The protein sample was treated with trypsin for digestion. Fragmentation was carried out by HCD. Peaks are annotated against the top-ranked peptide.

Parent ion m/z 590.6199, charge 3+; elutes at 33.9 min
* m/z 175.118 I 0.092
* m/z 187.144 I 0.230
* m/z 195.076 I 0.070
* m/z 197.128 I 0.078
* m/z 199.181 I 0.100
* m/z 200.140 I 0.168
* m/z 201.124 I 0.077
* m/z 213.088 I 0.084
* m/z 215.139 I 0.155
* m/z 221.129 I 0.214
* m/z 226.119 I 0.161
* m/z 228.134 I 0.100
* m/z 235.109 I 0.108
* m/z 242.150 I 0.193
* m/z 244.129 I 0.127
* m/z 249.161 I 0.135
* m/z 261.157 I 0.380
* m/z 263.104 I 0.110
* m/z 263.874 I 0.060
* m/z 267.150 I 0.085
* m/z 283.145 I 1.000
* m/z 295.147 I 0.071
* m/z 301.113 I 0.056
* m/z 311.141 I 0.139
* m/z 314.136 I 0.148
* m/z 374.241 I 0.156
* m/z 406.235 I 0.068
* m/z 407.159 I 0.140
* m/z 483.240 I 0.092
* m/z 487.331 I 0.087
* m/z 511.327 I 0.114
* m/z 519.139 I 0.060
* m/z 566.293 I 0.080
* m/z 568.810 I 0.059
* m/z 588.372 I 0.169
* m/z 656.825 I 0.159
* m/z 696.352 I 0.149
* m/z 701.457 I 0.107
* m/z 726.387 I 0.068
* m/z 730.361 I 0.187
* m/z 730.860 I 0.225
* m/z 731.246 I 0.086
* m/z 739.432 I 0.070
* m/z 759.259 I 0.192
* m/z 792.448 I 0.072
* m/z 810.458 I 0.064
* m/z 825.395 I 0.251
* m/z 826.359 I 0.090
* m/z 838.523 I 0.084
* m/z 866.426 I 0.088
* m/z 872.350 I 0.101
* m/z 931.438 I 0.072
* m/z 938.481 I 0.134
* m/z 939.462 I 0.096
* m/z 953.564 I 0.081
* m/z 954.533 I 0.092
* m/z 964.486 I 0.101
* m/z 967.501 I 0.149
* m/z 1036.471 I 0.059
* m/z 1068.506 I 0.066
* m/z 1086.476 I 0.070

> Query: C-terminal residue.
Lysine, K.

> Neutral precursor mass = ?
In daltons, 1768.838, from (m/z − 1.00728) × 3.

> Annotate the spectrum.
244.13  y2-NH3
261.16  y2
283.15  a2
311.14  b2
374.24  y3
487.33  y4
588.37  y5
656.83  y11²⁺
701.46  y6
730.36  y12²⁺
730.86  y12²⁺+i
838.52  y7

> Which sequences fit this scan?
YFFDEDDHITLLNK
Confidence: 99%

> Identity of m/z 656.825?
m/z 656.825 represents y11²⁺, namely the last 11 residues (DEDDHITLLNK), charge 2+.